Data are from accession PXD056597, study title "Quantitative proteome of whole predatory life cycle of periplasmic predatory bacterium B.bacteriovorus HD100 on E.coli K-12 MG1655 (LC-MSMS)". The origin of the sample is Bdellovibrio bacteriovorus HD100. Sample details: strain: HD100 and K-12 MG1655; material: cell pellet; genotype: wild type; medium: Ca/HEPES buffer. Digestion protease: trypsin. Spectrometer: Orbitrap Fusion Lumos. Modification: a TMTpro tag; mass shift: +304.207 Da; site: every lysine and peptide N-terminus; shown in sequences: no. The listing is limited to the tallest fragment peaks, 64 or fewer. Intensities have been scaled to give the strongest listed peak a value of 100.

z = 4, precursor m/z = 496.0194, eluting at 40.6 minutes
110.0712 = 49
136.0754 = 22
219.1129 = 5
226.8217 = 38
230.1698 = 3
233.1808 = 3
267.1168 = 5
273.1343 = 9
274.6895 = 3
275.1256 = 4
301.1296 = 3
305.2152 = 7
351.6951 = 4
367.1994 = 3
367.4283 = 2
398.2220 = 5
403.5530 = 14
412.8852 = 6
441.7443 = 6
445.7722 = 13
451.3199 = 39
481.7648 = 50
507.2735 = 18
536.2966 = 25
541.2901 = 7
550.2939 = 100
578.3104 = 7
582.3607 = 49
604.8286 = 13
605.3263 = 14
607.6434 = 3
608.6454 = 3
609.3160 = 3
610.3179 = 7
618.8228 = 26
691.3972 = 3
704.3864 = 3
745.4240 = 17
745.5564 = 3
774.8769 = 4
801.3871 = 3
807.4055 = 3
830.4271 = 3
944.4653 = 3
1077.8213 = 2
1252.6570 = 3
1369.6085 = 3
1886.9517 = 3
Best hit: SDALRDHHYMK
Match confidence: 0.99
PTMs: only the fixed ones
Molecular formula: C74[13C]14H139N21[15N]4O24S
Explained intensity: 69%
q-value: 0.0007
From protein: N-acetyltransferase domain-containing protein (Bd2465, Q6MKD4)
Observed mass: 1980.048 Da
Stretches of unproven order: S1-D2, R5-D6
Ions assigned: 550.2939 -> b7++, 481.7648 -> b6++, 582.3607 -> y2, 110.0712 -> immonium H, 451.3199 -> y1, 618.8228 -> b8++, 136.0754 -> immonium Y, 507.2735 -> b2, 745.4240 -> y3, 273.1343 -> internal HY-CO, 578.3104 -> b3, 305.2152 -> intact tag, 541.2901 -> b7-H2O++, 441.7443 -> y4++, 412.8852 -> b8+++, 351.6951 -> y8++++, 275.1256 -> internal HH, 691.3972 -> b4, 301.1296 -> internal HY, 367.1994 -> b7+++